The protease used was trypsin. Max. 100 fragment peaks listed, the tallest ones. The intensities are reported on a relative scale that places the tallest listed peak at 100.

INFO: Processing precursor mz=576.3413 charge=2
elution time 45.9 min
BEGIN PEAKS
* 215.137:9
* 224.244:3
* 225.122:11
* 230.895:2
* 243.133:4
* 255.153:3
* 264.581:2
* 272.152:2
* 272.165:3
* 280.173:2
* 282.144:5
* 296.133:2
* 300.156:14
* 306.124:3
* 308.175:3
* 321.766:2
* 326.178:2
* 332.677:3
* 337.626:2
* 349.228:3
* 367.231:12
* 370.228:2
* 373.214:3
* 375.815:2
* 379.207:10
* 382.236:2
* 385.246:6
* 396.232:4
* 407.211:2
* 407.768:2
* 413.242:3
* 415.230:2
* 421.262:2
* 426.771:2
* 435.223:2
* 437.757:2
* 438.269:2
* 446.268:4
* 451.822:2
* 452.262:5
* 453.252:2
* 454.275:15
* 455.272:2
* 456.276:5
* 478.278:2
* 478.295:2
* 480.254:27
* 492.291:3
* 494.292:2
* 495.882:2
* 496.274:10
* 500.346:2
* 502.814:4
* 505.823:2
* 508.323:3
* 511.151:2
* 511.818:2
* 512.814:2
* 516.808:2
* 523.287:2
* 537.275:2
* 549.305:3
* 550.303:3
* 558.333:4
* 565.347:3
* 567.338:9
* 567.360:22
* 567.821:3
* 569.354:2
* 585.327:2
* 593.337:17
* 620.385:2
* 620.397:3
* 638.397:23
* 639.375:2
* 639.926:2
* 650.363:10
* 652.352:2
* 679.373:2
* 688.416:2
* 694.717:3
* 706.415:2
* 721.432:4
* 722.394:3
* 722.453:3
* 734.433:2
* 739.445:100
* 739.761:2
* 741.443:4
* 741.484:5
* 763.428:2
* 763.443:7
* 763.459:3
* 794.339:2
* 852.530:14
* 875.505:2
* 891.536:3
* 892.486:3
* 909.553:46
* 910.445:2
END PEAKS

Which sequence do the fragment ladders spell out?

Given a precursor m/z of 576.3413 and a charge of 2+, the neutral mass equals 1150.668 Da.

y series | from C-terminus | start H2O + H+ (19.018):
y? 454.275: +435.257 = a stretch of undetermined residues
y? 567.360: +113.085 = L/I
y? 638.397: +71.037 = A
y? 739.445: +101.048 = T
y? 852.530: +113.085 = L/I
y? 909.553: +57.023 = G
MH+ exceeds the last y ion by 242.12, corresponding to perhaps E + L/I, or K + N (order unknown)

For the b series, read from the N-terminus and start from a proton (1.007):
b2 243.133: +242.126 = perhaps E + L/I, or K + N (order unknown)
b3 300.156: +57.023 = G
b4 413.242: +113.086 = L/I
b6 585.327: +172.085 = perhaps A + T (order unknown)
b? 892.486: +307.159 = a stretch of undetermined residues
MH+ - H2O - last b ion: 241.18 = perhaps K + L/I (order unknown)

Joining the ladders at b 892.486 and y 454.275: 194.08 = H(+57.02)

Putting the steps together: [gap 242.126]GLTALH(+57.02)[gap 241.18]. This is not a full sequence. I and L are not distinguished.

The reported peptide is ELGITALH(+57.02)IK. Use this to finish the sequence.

- EL: calculated 242.127, observed 242.126
- IK: calculated 241.179, observed 241.18
Total: 1150.671 Da calculated, 1150.668 Da from the precursor.

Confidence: strong, 90%
Fragment annotation:
| m/z | ion |
|---|---|
| 454.28 | y(3) |
| 567.36 | y(4) |
| 638.40 | y(5) |
| 739.45 | y(6) |
| 370.23 | y(6) 2+ |
| 852.53 | y(7) |
| 426.77 | y(7) 2+ |
| 909.55 | y(8) |
| 455.27 | y(8) 2+ |
| 511.82 | y(9) 2+ |
| 243.13 | b(2) |
| 300.16 | b(3) |
| 413.24 | b(4) |
| 585.33 | b(6) |
| 892.49 | b(8) |
| 721.43 | y(6)-H2O |
| 891.54 | y(8)-H2O |
| 446.27 | y(8)-H2O 2+ |
| 502.81 | y(9)-H2O 2+ |
| 225.12 | b(2)-H2O |
| 282.14 | b(3)-H2O |
| 496.27 | b(5)-H2O |
| 494.29 | b(9)-H2O 2+ |
| 215.14 | a(2) |
| 272.17 | a(3) |
| 385.25 | a(4) |
| 567.34 | precursor-H2O 2+ |
| 567.82 | precursor-NH3 2+ |
| 379.21 | internal ALH(+57.02) |
| 480.25 | internal TALH(+57.02) |
| 492.29 | internal ALH(+57.02)I |